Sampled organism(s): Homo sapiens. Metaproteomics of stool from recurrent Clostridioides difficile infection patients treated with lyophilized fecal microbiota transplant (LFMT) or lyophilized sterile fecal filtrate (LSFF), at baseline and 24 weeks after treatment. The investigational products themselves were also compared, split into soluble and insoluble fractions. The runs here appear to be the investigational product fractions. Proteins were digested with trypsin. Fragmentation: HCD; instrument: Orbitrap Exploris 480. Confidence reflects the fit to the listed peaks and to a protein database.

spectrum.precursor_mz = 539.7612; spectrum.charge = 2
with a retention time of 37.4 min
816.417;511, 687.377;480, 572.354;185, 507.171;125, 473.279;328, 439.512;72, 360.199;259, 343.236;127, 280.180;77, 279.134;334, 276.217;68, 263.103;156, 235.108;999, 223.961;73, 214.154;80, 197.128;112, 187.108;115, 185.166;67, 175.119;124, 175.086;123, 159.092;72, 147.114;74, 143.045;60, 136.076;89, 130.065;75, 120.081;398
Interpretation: DFEDVIGQR
Match confidence: 0.99
Monoisotopic mass: 1077.5091 Da
Precursor error: -1.1 ppm
Intensity explained: 69%
Source protein: Meprin A subunit beta (MEP1B, Q16820)
Residues: 230-238
Taxon: Homo sapiens
Residues whose order the peaks leave open: D1-F2, G7-Q8
What each peak is: 235.108 = a2 | 816.417 = y7 | 687.377 = y6 | 120.081 = imm(F) | 473.279 = y4 | 360.199 = y3 | 572.354 = y5 | 263.103 = b2 | 507.171 = b4 | 175.119 = y1